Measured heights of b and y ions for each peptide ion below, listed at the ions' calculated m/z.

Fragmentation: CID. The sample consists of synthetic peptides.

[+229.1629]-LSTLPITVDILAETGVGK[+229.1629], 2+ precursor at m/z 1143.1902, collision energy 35
343.254 <7> (b1) | 376.276 <8> (y1) | 430.286 <9> (b2) | 433.297 <12> (y2) | 531.334 <24> (b3) | 532.366 <5> (y3)
558.845 <1> (y9²⁺) | 589.387 <9> (y4) | 616.358 <11> (y10²⁺) | 644.418 <52> (b4) | 665.893 <1> (y11²⁺) | 690.435 <18> (y5)
741.471 <4> (b5) | 772.958 <2> (y13²⁺) | 819.477 <13> (y6) | 854.555 <14> (b6) | 890.514 <17> (y7) | 955.603 <12> (b7)
972.067 <2> (y17²⁺) | 1003.599 <18> (y8) | 1054.671 <12> (b8) | 1116.683 <25> (y9) | 1169.698 <19> (b9) | 1231.710 <23> (y10)
1282.782 <11> (b10) | 1330.778 <9> (y11) | 1395.866 <10> (b11) | 1431.826 <22> (y12) | 1466.903 <7> (b12) | 1544.910 <3> (y13)
1595.946 <12> (b13) | 1641.962 <100> (y14) | 1696.993 <4> (b14) | 1754.015 <3> (b15) | 1755.047 <7> (y15) | 1853.083 <6> (b16)
1856.094 <4> (y16) | 1910.105 <2> (b17) | 1943.126 <11> (y17)

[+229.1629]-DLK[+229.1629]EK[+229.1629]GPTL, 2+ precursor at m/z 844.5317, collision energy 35
345.197 <6> (b1) | 458.281 <2> (b2) | 472.794 <1> (b4²⁺) | 615.895 <8> (y7²⁺) | 651.423 <25> (b5²⁺) | 672.437 <100> (y8²⁺)
679.934 <16> (b6²⁺) | 728.461 <4> (b7²⁺) | 744.482 <18> (y5) | 778.984 <18> (b8²⁺) | 815.539 <6> (b3) | 873.524 <7> (y6)
944.582 <13> (b4) | 1230.782 <4> (y7) | 1301.840 <1> (b5) | 1343.866 <6> (y8) | 1358.861 <1> (b6)

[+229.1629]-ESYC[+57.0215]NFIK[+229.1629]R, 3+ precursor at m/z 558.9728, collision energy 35
175.119 <14> (y1) | 323.234 <4> (y3²⁺) | 359.213 <21> (b1) | 396.768 <14> (y4²⁺) | 446.245 <25> (b2) | 453.790 <11> (y5²⁺)
532.377 <7> (y2) | 533.805 <11> (y6²⁺) | 609.308 <39> (b3) | 615.337 <14> (y7²⁺) | 645.461 <7> (y3) | 658.853 <100> (y8²⁺)
750.900 <93> (b8²⁺) | 769.339 <21> (b4) | 792.529 <4> (y4) | 883.382 <36> (b5) | 1030.450 <14> (b6) | 1143.534 <7> (b7)

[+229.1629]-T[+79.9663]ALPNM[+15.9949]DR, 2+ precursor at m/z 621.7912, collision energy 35
175.119 <2> (y1) | 290.146 <1> (y2) | 411.184 <27> (b1) | 482.221 <8> (b2) | 551.224 <5> (y4) | 595.305 <97> (b3)
648.277 <100> (y5) | 692.358 <1> (b4) | 761.361 <14> (y6) | 806.401 <3> (b5) | 832.398 <46> (y7) | 953.436 <2> (b6)
1068.463 <14> (b7)

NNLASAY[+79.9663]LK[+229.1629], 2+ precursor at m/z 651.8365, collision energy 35
229.093 <13> (b2) | 342.177 <43> (b3) | 376.276 <36> (y1) | 402.217 <1> (y4²⁺) | 413.214 <27> (b4) | 445.733 <3> (y5²⁺)
481.251 <2> (y6²⁺) | 489.360 <35> (y2) | 500.246 <7> (b5) | 537.794 <20> (y7²⁺) | 571.283 <12> (b6) | 594.815 <8> (y8²⁺)
732.389 <51> (y3) | 803.427 <31> (y4) | 814.313 <13> (b7) | 890.459 <100> (y5) | 927.397 <15> (b8) | 961.496 <52> (y6)
1074.580 <5> (y7)

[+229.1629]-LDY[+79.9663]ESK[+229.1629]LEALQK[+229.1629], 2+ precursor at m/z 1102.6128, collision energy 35
343.254 <10> (b1) | 376.276 <44> (y1) | 458.281 <59> (b2) | 465.795 <2> (y6²⁺) | 504.334 <26> (y2) | 617.418 <26> (y3)
637.825 <1> (b6²⁺) | 644.424 <3> (y7²⁺) | 687.940 <17> (y8²⁺) | 688.456 <74> (y4) | 694.367 <3> (b7²⁺) | 701.311 <9> (b3)
752.461 <8> (y9²⁺) | 794.407 <13> (b9²⁺) | 817.498 <50> (y5) | 830.353 <27> (b4) | 850.949 <13> (b10²⁺) | 873.976 <100> (y10²⁺)
914.979 <42> (b11²⁺) | 917.385 <8> (b5) | 930.582 <65> (y6) | 931.489 <46> (y11²⁺) | 1274.643 <16> (b6) | 1287.840 <30> (y7)
1374.872 <50> (y8) | 1387.727 <20> (b7) | 1503.915 <5> (y9) | 1516.770 <54> (b8) | 1587.807 <27> (b9) | 1700.891 <31> (b10)
1746.944 <35> (y10) | 1828.950 <29> (b11) | 1861.971 <6> (y11)

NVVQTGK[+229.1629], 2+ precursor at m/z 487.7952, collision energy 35
214.119 <45> (b2) | 313.187 <83> (b3) | 331.705 <14> (y4²⁺) | 376.276 <25> (y1) | 381.240 <85> (y5²⁺) | 430.774 <12> (y6²⁺)
433.297 <87> (y2) | 441.246 <34> (b4) | 534.345 <83> (y3) | 542.293 <52> (b5) | 599.315 <8> (b6) | 662.403 <100> (y4)
761.472 <53> (y5) | 860.540 <2> (y6)